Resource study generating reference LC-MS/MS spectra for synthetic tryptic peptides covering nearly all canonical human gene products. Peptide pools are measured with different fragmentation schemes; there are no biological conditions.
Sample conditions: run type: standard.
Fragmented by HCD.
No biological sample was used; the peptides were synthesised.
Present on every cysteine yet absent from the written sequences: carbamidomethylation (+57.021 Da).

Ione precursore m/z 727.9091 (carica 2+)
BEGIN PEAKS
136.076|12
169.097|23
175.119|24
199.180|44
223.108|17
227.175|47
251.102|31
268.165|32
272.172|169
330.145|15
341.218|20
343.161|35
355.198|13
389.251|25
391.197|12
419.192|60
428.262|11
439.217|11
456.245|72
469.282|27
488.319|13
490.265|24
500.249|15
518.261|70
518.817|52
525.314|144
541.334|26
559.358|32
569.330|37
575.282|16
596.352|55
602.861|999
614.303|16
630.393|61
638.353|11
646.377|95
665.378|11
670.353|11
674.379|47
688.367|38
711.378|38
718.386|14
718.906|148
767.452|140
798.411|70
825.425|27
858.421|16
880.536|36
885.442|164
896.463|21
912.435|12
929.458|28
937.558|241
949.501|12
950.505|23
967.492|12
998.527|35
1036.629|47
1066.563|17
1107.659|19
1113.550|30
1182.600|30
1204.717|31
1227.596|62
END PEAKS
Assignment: YSPAVGLHAAVTLR, probability 99%
Modifications: none
Molecular formula: C66H107N19O18
Error: -0.3 ppm
Backbone bonds with an ion: 12 of 13
Observed mass: 1453.804 Da
Ion assignments:
mz,ion
602.861,y12²⁺
937.558,y9
718.906,precursor-H2O²⁺
767.452,y7
646.377,y13²⁺
518.261,b5
630.393,y6
419.192,b4
518.817,y10²⁺
1036.629,y10
688.367,b7
880.536,y8
559.358,y5
268.165,internal PAV
251.102,b2
1204.717,y12
825.425,b8
469.282,y9²⁺
389.251,y3
490.265,a5
175.119,y1
169.097,internal PA
896.463,b9
1107.659,y11
223.108,a2
1066.563,b11
575.282,b6
500.249,b5-H2O
330.145,b3-H2O
355.198,internal SPAV
488.319,y4
967.492,b10
136.076,imm Y
391.197,a4
670.353,b7-H2O
Apparently also in the isolation window: ILNDLSSDAPGVPR (2+, m/z 727.39): b2 227.175, y2 272.172, b3 341.218, y4 428.262, b4 456.245, y5 525.314, b5 569.330, y6 596.352, y7 711.378, y8 798.411, b8 858.421, y9 885.442, b9 929.458, y10 998.527, y11 1113.550, b12 1182.600, y12 1227.596